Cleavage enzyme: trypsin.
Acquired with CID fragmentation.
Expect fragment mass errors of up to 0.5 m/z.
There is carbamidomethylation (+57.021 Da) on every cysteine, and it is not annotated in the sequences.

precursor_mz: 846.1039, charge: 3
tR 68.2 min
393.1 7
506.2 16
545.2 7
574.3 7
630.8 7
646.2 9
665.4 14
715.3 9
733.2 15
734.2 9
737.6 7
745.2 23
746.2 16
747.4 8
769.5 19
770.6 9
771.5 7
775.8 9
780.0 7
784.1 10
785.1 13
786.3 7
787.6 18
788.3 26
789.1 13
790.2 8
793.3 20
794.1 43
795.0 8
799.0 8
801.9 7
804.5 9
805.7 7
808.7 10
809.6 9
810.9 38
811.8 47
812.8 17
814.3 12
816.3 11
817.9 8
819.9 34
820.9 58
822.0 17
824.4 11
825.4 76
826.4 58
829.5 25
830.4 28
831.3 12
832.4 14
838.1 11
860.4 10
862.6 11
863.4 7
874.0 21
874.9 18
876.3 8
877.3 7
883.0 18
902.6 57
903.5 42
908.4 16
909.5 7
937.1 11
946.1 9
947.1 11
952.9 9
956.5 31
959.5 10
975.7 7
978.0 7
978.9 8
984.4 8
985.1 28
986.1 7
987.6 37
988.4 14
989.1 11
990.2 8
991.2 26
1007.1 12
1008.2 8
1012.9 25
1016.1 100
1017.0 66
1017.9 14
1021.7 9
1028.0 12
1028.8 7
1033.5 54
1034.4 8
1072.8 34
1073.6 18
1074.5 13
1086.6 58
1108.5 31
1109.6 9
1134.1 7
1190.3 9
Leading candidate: SAYALGGLGSGICPN(+0.98)KETLIDLGTK [probable]
Mods: deamidation on N15
Chemical formula: C110H182N28O38S
Precursor error: +0.3 ppm
Backbone bonds with an ion: 10 of 24
Observed mass: 2535.290 Da
Fragment annotation: 860.4 [y8], 665.4 [y12 2+], 801.9 [y14 2+], 874.0 [y16 2+], 902.6 [y17 2+], 987.6 [y19 2+], 1016.1 [y20 2+], 1072.8 [y21 2+], 1108.5 [y22 2+], 393.1 [b4], 506.2 [b5], 946.1 [b19 2+], 545.2 [b6-H2O]